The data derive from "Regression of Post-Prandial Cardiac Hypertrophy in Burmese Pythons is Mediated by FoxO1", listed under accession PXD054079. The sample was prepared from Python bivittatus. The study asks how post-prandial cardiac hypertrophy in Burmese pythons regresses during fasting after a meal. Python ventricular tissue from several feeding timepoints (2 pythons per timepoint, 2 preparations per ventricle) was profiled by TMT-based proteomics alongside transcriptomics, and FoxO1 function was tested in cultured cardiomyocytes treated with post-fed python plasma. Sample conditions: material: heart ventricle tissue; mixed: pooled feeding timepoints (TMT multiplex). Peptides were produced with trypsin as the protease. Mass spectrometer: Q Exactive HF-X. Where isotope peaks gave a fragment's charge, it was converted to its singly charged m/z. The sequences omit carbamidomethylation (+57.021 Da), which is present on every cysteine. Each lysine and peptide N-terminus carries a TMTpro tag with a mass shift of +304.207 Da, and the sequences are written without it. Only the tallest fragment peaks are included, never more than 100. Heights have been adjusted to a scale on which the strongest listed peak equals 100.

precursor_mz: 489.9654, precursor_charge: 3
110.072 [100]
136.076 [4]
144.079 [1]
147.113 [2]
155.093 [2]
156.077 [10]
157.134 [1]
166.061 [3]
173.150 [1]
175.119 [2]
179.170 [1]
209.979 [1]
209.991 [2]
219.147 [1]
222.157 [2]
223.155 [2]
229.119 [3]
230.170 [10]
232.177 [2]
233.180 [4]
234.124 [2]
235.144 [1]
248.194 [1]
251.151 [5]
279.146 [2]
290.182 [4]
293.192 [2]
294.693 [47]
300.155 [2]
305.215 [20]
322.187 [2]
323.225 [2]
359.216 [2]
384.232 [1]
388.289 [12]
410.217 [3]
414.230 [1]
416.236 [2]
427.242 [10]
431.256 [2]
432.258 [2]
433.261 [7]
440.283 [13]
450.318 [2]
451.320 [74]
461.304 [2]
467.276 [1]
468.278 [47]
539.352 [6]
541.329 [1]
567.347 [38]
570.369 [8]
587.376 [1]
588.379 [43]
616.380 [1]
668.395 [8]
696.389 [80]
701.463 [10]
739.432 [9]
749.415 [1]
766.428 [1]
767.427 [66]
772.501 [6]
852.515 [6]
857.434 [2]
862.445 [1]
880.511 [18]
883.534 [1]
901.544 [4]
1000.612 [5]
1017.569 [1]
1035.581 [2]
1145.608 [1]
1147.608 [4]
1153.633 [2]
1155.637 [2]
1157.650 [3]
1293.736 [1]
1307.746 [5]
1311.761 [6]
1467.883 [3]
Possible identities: {"YVEALHK": 0.99}
PTMs: only the fixed ones
Theoretical neutral mass: 1466.8742 Da
Explained intensity: 82%
Bonds covered: 6 of 6
Neutral mass: 1466.874 Da
Assigned peaks: 110.07 = Imm-H; 136.08 = Imm-Y; 223.16 = internal-LH-CO; 229.12 = internal-VE; 251.15 = internal-LH; 294.69 = y2++; 300.16 = internal-VEA; 305.22 = intact tag; 322.19 = internal-ALH; 440.28 = a1; 451.32 = y1; 468.28 = b1; 539.35 = a2; 567.35 = b2; 570.37 = y2-H2O; 588.38 = y2; 668.40 = a3; 696.39 = b3; 701.46 = y3; 739.43 = a4; 749.42 = b4-H2O; 767.43 = b4; 772.50 = y4; 852.52 = a5; 880.51 = b5; 883.53 = y5-H2O; 901.54 = y5; 1000.61 = y6; 1017.57 = b6; 1467.88 = p